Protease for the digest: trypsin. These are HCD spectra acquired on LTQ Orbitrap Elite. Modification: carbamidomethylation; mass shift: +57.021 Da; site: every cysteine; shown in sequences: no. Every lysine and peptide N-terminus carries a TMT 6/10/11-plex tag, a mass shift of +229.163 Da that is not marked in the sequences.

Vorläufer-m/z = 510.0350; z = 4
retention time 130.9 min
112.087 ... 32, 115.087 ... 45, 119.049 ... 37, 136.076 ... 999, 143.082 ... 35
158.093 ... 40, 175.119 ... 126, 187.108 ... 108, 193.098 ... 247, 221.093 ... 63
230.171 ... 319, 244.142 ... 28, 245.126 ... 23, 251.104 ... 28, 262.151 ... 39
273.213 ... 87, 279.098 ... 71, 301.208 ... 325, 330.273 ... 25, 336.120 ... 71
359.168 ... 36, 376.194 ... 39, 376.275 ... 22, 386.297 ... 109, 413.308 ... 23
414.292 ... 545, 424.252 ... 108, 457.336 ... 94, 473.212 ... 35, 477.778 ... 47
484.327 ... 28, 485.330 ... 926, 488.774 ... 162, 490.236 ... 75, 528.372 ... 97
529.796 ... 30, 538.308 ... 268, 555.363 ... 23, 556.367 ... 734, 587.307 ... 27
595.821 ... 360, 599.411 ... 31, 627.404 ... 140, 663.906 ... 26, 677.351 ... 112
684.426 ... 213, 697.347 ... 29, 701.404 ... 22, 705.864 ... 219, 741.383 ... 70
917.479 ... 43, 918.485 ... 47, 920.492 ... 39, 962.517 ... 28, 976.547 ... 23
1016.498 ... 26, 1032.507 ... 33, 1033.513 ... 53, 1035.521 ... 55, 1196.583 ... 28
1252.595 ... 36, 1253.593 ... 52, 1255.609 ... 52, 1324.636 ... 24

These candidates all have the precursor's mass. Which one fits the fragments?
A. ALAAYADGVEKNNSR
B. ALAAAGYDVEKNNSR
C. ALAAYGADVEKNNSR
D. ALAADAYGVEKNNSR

Answer B: ALAAAGYDVEKNNSR.

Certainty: 99%
What each peak is: 112.087 = imm. R-NH3, 115.087 = int. AA-CO, 136.076 = imm. Y, 143.082 = int. AA, 158.093 = y1-NH3+, 175.119 = y1+, 193.098 = int. GY-CO, 221.093 = int. GY, 230.171 = cleaved tag, 244.142 = y2-H2O+, 245.126 = y2-NH3+, 251.104 = int. YD-CO, 262.151 = y2+, 273.213 = a1+, 279.098 = int. YD, 301.208 = b1+, 336.120 = int. GYD, 359.168 = y3-NH3+, 376.194 = y3+, 386.297 = a2+, 414.292 = b2+, 424.252 = y5++, 457.336 = a3+, 473.212 = y4-NH3+, 485.330 = b3+, 488.774 = y6++, 490.236 = y4+, 528.372 = a4+, 529.796 = y7-NH3++, 538.308 = y7++, 556.367 = b4+, 587.307 = y8-NH3++, 595.821 = y8++, 599.411 = a5+, 627.404 = b5+, 677.351 = y9++, 684.426 = b6+, 697.347 = y10-NH3++, 701.404 = int. DVEK, 705.864 = y10++, 741.383 = y11++, 962.517 = b8+, 976.547 = y6+